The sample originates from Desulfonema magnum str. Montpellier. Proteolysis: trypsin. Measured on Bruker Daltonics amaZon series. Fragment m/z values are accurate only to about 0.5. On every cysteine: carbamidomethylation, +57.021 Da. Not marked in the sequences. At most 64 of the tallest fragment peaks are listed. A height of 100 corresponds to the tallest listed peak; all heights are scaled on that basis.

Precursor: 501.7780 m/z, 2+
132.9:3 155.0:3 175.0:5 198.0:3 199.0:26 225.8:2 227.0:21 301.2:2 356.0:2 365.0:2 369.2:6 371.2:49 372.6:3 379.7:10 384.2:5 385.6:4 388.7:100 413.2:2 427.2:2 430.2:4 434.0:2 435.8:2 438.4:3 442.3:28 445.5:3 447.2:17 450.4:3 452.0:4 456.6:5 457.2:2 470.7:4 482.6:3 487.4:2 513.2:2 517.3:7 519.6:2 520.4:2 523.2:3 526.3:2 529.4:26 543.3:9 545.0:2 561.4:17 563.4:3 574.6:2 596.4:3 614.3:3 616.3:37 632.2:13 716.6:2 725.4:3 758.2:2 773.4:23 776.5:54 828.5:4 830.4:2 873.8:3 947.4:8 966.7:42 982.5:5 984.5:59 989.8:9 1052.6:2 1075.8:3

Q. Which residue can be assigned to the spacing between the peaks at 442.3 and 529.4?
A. With a residue mass of 87.0, serine (S) matches the gap of 87.1.

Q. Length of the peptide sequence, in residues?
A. 9 residues.

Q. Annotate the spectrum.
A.
175.0	y1 +R
371.2	y3 +PV
442.3	y4 +A
529.4	y5 +S
616.3	y6 +S
776.5	y7 +C
388.7	y7(2+)
445.5	y8(2+) +L
227.0	b2 +LL
561.4	b5 +CSS
632.2	b6 +A
828.5	b8 +PV
379.7	y7-18(2+)
369.2	b3-18
543.3	b5-18
614.3	b6-18
199.0	a2

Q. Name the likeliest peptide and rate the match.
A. LLCSSAPVR, 99%

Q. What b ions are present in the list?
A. b2, b5, b6 and b8.

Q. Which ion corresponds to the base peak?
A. Peak m/z 388.7 -> y7(2+): the last 7 residues (CSSAPVR), charge 2+.

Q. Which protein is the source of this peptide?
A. AMP-dependent synthetase/ligase (dnm_067740, A0A975BSC3), residues 285 to 293.